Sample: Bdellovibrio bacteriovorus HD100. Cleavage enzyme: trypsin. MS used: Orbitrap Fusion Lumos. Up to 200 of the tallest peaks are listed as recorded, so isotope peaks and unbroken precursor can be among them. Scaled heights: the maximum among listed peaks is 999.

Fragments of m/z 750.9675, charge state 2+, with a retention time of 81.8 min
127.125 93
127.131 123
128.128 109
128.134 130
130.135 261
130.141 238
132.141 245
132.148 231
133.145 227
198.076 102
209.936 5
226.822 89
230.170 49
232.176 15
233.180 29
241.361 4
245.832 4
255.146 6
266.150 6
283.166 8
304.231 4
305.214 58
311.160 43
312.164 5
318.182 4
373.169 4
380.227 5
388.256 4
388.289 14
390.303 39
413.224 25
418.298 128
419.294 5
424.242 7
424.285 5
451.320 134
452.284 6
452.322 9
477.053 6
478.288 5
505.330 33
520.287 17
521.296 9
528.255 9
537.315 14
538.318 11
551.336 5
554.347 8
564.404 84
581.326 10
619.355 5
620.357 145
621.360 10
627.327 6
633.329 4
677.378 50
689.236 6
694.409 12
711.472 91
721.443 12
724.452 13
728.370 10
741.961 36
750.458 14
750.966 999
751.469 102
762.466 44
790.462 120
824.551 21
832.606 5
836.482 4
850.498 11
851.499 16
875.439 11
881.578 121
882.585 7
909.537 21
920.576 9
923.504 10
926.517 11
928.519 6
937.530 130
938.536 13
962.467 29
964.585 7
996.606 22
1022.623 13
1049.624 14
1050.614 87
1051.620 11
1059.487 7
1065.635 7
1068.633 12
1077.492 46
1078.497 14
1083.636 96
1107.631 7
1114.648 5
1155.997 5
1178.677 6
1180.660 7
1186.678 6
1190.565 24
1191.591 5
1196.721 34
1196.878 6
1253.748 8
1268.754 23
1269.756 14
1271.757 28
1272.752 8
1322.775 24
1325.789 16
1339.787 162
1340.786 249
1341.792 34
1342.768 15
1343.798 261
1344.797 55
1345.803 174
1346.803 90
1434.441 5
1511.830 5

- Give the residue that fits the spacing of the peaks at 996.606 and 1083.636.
  The spacing comes out at 87.030. That corresponds to serine (S), residue mass 87.032.

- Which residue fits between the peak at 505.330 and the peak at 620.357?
  The two peaks differ by 115.027; this matches aspartate (D), residue mass 115.027.

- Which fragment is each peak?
  precursor++ at 750.966; reporter at 130.135; reporter at 132.141; reporter at 130.141; reporter at 132.148; reporter at 133.145; b3+ at 620.357; y1+ at 451.320; reporter at 128.134; b6+ at 937.530; b1+ at 418.298; reporter at 127.131; y5+ at 881.578; b5+ at 790.462; reporter at 128.128; precursor++ isotope at 751.469; y7+ at 1083.636; reporter at 127.125; y3+ at 711.472; b7+ at 1050.614; y2+ at 564.404; cleaved tag at 305.214; b4+ at 677.378; a5+ at 762.466; a1+ at 390.303; precursor-H2O++ at 741.961; b2+ at 505.330; y6+ at 996.606; y4+ at 824.551; a6+ at 909.537; b6+ isotope at 938.536; a7+ at 1022.623; b7+ isotope at 1051.620; b3+ isotope at 621.360; y1+ isotope at 452.322; y7-H2O+ at 1065.635; y5+ isotope at 882.585; internal SDGL at 373.169; internal GLF at 318.182

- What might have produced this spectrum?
  #1 (tmtpro)-LSDGLFLK(tmtpro) | confident

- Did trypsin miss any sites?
  None present.